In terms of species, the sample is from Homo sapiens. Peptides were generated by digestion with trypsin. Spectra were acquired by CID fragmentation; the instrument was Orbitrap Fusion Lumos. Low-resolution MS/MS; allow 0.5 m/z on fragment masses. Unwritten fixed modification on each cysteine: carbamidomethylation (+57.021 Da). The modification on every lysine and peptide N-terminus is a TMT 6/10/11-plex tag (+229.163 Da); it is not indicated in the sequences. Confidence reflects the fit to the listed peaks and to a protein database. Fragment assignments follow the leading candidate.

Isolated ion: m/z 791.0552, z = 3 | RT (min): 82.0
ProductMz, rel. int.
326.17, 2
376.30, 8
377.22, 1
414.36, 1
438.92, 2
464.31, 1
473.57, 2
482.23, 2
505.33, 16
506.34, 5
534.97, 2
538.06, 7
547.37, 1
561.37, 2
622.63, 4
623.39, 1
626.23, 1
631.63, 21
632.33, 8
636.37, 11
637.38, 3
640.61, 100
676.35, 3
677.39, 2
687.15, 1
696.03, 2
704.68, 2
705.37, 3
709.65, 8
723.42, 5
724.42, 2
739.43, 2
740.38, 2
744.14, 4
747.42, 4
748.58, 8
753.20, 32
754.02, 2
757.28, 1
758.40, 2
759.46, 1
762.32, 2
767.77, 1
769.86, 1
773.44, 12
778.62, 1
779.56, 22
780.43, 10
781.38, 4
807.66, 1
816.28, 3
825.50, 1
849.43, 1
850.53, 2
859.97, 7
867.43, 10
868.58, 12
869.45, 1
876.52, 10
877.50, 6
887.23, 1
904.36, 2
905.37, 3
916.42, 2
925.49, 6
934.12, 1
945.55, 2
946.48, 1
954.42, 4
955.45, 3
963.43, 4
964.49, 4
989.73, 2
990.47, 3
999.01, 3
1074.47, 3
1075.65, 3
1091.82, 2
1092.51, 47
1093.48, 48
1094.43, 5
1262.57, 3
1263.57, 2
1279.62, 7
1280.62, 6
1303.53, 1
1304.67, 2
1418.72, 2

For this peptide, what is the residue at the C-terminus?
Lysine, symbol K.

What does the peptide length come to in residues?
Residues: 18.

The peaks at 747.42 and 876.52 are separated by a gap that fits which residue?
Here the gap is 129.10, a match for glutamate (E) with its residue mass of 129.04.

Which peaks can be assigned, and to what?
640.61 y10^2
1092.51 b8
753.20 b12^2
631.63 y10-H2O^2 or y10-NH3^2
505.33 y2
868.58 b15^2
636.37 y3
780.43 y5
867.43 y6
876.52 b6
376.30 y1
748.58 y12^2
1279.62 y10
877.50 b6 isotope
1280.62 y10 isotope
506.34 y2 isotope
723.42 y4
954.42 y7
963.43 b7
781.38 y5 isotope
747.42 b5
1074.47 b8-H2O
676.35 b4
637.38 y3 isotope
955.45 y7 isotope
1262.57 y10-NH3
945.55 b7-H2O
534.97 y8^2
724.42 y4 isotope
1263.57 y10-NH3 isotope
946.48 b7-H2O isotope
377.22 y1 isotope

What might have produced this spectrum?
IAFDAESEPNNSSGSMEK
Posterior probability: 99%

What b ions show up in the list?
b4, b5, b6, b7, b8, b12 and b15.

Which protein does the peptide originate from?
Engulfment and cell motility protein 1 (ELMO1, Q92556), residues 330 to 347.

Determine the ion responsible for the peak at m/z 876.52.
You are looking at b6 at m/z 876.52, which corresponds to the first 6 residues (IAFDAE), charge 1+.